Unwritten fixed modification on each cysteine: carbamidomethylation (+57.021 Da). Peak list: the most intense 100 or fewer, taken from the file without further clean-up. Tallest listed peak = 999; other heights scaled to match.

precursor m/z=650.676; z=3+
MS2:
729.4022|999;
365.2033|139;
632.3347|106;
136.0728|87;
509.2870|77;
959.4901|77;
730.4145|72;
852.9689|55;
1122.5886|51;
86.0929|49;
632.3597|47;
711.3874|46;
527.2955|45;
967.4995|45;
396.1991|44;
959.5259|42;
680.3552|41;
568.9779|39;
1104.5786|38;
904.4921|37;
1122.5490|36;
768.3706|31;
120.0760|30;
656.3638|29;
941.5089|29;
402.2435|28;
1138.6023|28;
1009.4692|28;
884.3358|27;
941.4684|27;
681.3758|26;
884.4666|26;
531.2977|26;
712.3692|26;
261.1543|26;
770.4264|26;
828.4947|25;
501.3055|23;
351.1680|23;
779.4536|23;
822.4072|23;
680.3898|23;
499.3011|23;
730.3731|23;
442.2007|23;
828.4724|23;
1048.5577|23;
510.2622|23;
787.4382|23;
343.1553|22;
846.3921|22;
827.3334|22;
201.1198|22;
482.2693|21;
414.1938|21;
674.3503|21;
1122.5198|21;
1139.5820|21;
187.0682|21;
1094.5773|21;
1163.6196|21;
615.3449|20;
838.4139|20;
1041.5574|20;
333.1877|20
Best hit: EGINIFLDGYVPTENLR
Conf.: 99%
Modified residues: none | Theoretical neutral mass: 1948.9894 Da | Share of listed intensity explained: 57% | Protein: ATP-binding cassette sub-family E member 1 (ABCE1, P61221) | Protein positions: 307-323 | Protein's organism: Homo sapiens | Order taken from the database: E1-G2, I3-N4, N15-R17
Peaks accounted for:
mz,ion
729.4022,y(6)
365.2033,y(6)++
632.3347,y(5)
136.0728,Y immonium
959.4901,b(9)
711.3874,y(6)-H2O
527.2955,b(5)
1122.5490,b(10)
402.2435,y(3)
941.4684,b(9)-H2O
884.4666,b(8)-H2O
531.2977,y(4)
712.3692,y(12)++
770.4264,b(7)-NH3
828.4724,y(7)
1048.5577,y(9)
510.2622,b(5)-NH3
787.4382,b(7)
414.1938,b(4)
674.3503,b(6)
187.0682,b(2)

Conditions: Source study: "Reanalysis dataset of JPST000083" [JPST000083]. The biological material was derived from Homo sapiens. Deep proteome profiling of a human induced pluripotent stem cell line by single-shot LC-MS/MS on a two-meter monolithic silica C18 capillary column without prefractionation. there are no experimental groups. Conditions of this sample: strain: 414C2 induced pluripotent stem cell line; material: cells. Enzymatic digestion was performed using trypsin. Which instrument? TripleTOF 5600.